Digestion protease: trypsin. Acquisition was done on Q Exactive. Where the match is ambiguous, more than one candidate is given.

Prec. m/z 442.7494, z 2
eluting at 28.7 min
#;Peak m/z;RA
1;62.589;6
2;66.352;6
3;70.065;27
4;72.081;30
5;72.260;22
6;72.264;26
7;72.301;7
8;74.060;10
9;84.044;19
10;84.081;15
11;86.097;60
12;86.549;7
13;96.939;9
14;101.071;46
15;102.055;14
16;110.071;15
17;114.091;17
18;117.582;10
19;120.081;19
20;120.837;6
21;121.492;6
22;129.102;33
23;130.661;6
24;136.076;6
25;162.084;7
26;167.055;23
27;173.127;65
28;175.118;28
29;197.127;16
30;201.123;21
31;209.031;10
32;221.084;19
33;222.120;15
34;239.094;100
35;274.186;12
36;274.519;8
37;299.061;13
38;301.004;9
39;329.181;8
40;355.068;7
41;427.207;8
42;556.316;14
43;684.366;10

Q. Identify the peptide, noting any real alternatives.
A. SLQLPGNR - 99%

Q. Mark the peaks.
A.
imm P 70.065
imm Q-NH3 84.044
imm L/I 86.097
imm Q 101.071
a2 173.127
y1 175.118
b2 201.123
y4 2+ 222.120
b3 329.181
y5 556.316
y6 684.366

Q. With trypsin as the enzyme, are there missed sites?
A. Missed cleavages: none.

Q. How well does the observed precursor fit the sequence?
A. The expected m/z is 442.7511, making the error -3.7 ppm.